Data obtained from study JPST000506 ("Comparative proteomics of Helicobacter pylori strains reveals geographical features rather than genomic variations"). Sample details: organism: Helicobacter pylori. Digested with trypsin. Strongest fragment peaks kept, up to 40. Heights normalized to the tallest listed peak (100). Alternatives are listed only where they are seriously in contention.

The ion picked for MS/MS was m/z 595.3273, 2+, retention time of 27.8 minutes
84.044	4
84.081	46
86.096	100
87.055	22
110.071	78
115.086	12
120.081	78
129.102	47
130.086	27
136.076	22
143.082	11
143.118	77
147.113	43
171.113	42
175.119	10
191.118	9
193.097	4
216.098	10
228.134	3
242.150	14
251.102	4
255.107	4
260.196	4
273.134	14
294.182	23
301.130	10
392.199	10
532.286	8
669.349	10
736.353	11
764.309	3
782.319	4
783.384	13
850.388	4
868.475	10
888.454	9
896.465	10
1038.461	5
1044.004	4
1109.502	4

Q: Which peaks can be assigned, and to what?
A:
- 147.113: y1
- 294.182: y2
- 532.286: b4
- 669.349: b5
- 783.384: b6
- 392.199: b6++
- 896.465: b7
- 129.102: y1-H2O
- 130.086: y1-NH3
- 255.107: b2-NH3
- 868.475: a7
- 228.134: NL internal
- 84.081: imm. K-NH3
- 86.096: imm. L/I
- 87.055: imm. N
- 110.071: imm. H
- 120.081: imm. F

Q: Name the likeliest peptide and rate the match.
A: DRIFHNLFK (98%)

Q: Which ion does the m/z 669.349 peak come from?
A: The peak at m/z 669.349 is the ion b5, which here means the first 5 residues (DRIFH), charge 1+.